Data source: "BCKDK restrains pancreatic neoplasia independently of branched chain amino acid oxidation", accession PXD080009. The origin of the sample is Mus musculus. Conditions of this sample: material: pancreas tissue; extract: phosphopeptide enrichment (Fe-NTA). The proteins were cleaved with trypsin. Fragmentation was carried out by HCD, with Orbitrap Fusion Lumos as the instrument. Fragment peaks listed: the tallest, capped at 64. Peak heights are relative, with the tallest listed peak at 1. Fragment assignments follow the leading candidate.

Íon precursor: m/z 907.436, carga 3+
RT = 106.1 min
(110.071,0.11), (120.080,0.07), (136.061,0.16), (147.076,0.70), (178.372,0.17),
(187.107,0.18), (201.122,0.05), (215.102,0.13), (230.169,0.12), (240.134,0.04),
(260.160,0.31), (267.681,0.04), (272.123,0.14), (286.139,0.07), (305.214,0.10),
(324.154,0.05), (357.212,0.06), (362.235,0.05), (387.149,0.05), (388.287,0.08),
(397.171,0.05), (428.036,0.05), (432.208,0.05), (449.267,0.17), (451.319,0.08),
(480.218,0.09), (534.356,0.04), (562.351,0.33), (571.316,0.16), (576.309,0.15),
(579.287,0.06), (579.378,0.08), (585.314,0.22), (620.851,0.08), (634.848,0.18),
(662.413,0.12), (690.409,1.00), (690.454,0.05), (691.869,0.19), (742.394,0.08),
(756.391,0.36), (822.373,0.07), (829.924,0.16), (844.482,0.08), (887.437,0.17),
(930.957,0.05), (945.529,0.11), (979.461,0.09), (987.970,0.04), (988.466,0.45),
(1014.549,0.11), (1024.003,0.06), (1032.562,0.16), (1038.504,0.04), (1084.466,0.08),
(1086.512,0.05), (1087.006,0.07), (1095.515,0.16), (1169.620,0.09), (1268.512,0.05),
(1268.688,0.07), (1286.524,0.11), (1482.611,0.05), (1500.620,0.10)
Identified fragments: 147.076 = y1 +Q; 260.160 = y2 +L; 432.208 = y4 +GD; 362.235 = b1 +(tmtpro)-G; 449.267 = b2 +S; 562.351 = b3 +L; 690.409 = b4 +Q; 844.482 = b6 +PG; 945.529 = b7 +T; 1032.562 = b8 +S; 1169.620 = b9 +H; 585.314 = b9++; 1268.688 = b10 +V; 634.848 = b10++; 691.869 = b11++ +N; 756.391 = b12++ +E; 829.924 = b13++ +F; 887.437 = b14++ +D; 930.957 = b15++ +S; 988.466 = b16++ +D; 1095.515 = b18++ +VD; 1014.549 = b8-H2O; 576.309 = b9-H2O++; 979.461 = b16-H2O++; 1086.512 = b18-H2O++; 1087.006 = b18-NH3++; 534.356 = a3; 662.413 = a4; 187.107 = internal DV-CO; 201.122 = internal SL; 215.102 = internal DV; 272.123 = internal DVG; 286.139 = internal GDL; 387.149 = internal DVGD; 480.218 = internal HVNE; 579.287 = internal PGTSHV; 110.071 = immonium H; 120.080 = immonium F; 305.214 = whole tag
Matches:
* (tmtpro)-GSLQPGTSHVNEFDSDVDVGDLQ 0.99
Modifications: a TMTpro tag on the N-terminus
Molecular formula: C109[13C]7H179N29[15N]2O44
Cleavages seen: 19 of 22
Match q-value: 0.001
Source protein: Pancreatic triacylglycerol lipase (Pnlip, Q6P8U6)
Position in protein: 391-413
Taxon: Mus musculus
Observed mass: 2719.286 Da
Order not fixed by the main ion series: P5-G6, V17-D18, G20-D21